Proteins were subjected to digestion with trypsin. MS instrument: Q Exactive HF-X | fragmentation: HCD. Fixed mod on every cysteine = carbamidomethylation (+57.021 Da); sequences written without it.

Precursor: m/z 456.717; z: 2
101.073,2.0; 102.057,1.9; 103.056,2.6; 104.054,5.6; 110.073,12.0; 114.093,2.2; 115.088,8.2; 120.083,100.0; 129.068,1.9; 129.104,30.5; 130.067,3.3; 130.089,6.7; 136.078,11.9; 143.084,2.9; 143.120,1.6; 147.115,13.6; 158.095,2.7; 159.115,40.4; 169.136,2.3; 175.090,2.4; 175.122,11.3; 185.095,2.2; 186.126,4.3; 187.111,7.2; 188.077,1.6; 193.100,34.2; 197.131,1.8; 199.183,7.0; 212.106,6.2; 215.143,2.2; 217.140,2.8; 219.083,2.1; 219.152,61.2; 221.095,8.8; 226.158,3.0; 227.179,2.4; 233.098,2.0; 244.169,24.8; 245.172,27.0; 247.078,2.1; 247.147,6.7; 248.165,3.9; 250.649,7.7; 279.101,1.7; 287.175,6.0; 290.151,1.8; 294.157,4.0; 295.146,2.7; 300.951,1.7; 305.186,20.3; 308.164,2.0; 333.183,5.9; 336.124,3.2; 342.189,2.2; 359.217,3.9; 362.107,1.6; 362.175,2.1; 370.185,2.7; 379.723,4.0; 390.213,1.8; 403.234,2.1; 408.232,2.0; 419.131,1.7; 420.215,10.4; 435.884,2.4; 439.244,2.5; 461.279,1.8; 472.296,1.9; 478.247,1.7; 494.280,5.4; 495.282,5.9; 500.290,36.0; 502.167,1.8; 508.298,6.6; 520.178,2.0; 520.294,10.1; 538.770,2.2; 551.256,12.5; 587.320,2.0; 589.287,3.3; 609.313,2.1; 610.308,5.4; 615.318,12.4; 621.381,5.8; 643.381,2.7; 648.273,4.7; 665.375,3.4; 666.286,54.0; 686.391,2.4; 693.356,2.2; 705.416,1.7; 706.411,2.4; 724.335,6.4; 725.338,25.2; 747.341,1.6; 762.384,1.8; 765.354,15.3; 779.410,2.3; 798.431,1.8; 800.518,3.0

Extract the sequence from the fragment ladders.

For the precursor at m/z 456.717 in charge state 2+, the neutral mass is 911.419 Da.

For the y series, read from the C-terminus and start from water plus a proton (19.018):
y1 147.115: +128.097 = K
y2 248.165: +101.050 = T
y3 305.186: +57.021 = G
y4 420.215: +115.029 = a gap consistent with D
y5 551.256: +131.041 = M
y6 666.286: +115.030 = D
y7 765.354: +99.068 = V
MH+ - last y ion: 147.07 = F

b ladder from the N-terminus, baseline proton = 1.007:
b2 247.147: +246.140 = a gap, perhaps F + V
b3 362.175: +115.028 = D

The steps fix FVDM<gap 115.029>GTK, where a mass stands for residues that they leave open.

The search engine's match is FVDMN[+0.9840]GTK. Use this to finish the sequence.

115.029 Da is N[+0.9840], whose residues add up to 115.027.
Peptide mass: 911.406 Da (calculated).

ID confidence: near certain, 99%
Annotation: {"immonium F": 120.083, "a_2": 219.152, "y_6": 666.286, "y_1-18": 129.104, "y_3": 305.186, "y_7": 765.354, "y_1": 147.115, "y_5": 551.256, "y_4": 420.215, "y_1-17": 130.089, "b_2": 247.147, "y_3-18": 287.175, "immonium M": 104.054, "y_6-18": 648.273, "y_2": 248.165, "b_3": 362.175, "internal DMN[+0.9840]G": 419.131, "internal DMN[+0.9840]": 362.107, "y_7-18": 747.341}